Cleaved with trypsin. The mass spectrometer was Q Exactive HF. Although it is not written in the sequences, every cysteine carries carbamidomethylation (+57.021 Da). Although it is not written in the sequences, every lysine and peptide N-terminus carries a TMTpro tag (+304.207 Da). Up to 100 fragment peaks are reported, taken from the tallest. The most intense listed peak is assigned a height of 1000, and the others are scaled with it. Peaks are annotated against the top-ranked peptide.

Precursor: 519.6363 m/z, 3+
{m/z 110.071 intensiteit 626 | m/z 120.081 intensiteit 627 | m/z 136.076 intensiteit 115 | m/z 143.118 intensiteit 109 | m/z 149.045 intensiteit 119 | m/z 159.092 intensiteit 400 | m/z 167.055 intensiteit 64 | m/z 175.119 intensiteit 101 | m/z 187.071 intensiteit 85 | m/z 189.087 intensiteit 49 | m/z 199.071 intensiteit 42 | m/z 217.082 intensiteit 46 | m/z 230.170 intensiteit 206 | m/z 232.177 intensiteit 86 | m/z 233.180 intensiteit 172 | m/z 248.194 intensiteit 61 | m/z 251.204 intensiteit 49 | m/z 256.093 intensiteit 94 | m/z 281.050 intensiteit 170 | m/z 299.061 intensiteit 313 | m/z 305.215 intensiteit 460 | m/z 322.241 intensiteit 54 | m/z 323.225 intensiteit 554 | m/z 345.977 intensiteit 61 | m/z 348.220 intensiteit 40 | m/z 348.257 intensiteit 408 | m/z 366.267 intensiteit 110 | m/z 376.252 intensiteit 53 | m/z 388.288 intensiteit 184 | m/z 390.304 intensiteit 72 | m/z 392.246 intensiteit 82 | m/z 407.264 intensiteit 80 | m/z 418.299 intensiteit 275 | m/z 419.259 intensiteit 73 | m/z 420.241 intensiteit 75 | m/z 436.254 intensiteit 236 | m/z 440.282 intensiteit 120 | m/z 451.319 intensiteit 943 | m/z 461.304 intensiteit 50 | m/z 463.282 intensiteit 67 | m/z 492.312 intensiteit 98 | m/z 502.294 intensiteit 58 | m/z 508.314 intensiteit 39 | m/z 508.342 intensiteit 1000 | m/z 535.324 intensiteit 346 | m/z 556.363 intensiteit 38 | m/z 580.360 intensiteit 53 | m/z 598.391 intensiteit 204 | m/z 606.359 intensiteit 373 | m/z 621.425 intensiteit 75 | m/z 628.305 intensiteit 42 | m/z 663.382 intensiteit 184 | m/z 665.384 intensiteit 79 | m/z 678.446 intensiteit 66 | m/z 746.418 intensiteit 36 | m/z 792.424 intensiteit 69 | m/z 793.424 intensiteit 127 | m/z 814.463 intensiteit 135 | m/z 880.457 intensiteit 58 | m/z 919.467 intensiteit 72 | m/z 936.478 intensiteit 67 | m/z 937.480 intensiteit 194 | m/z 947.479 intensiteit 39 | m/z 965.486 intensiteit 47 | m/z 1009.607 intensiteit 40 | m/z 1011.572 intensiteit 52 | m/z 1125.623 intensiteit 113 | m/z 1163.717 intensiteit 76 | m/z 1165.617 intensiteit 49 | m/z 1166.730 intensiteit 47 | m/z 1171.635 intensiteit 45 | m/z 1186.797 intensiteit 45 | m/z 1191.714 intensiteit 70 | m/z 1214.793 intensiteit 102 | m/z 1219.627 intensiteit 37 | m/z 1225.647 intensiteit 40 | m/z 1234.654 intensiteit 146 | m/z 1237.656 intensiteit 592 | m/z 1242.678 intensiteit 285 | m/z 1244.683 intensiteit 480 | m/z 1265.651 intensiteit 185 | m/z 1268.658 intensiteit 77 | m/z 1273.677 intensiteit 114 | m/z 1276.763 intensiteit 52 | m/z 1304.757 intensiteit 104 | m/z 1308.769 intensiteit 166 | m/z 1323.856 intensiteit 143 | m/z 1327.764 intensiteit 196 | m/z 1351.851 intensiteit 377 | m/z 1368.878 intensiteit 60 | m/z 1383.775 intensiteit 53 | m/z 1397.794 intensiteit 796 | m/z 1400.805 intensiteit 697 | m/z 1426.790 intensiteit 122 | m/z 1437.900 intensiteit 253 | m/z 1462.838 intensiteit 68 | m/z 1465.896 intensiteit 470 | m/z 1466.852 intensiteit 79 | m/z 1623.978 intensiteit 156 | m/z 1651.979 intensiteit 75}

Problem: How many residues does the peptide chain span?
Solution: Residues: 10.

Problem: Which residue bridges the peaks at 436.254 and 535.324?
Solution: The residue mass of valine (V) is 99.068, which matches the gap of 99.070.

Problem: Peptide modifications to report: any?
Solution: No modifications to list.

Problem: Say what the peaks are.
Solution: y1 at 451.319 | y2 at 508.342 | y3 at 621.425 | y4 at 678.446 | b1 at 436.254 | b2 at 535.324 | b3 at 606.359 | b4 at 663.382 | b5 at 792.424 | b7 at 936.478 | whole tag at 305.215

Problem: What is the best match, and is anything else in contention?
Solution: MVAGESGLGK (confidence 0.99)